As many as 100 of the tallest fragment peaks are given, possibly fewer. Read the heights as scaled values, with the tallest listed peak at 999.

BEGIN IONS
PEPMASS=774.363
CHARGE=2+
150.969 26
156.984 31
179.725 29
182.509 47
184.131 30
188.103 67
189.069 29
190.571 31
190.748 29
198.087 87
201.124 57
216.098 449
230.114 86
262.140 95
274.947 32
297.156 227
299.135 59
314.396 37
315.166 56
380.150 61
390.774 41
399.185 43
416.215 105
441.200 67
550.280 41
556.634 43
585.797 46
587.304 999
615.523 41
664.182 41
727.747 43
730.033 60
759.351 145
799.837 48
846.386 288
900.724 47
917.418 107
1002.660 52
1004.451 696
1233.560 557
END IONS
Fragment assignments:
587.304,y5
1004.451,y10
1233.560,y12
216.098,b2
297.156,b3-18
759.351,y7
917.418,y9
416.215,b4
262.140,y2
198.087,b2-18
230.114,internal-TQ
441.200,internal-DPEV
188.103,a2
201.124,internal-TV
315.166,b3
399.185,b4-17
Peptide call: NTVTQSASGDPEVDK (99%)
Modified residues: none; Molecular formula: C62H102N18O28; Calculated monoisotopic mass: 1546.7111 Da; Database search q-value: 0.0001; Source protein: Eukaryotic translation initiation factor 2A (Eif2a, Q8BJW6); Protein positions: 517-531; Species: Mus musculus; Observed mass: 1546.711 Da; Order taken from the database: N1-T2, A7-S8, G9-D10, P11-V13, D14-K15

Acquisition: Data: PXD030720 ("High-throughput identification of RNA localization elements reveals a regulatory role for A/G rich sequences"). Taxon: Mus musculus. Sample details: material: RNA pull-down eluate from differentiated neuronal cell lysate; extract: desthiobiotinylated RNA affinity purification. The proteins underwent trypsin digestion. Mass spectrometer used: Q Exactive HF. Note that fragments of known charge are reported as if singly charged.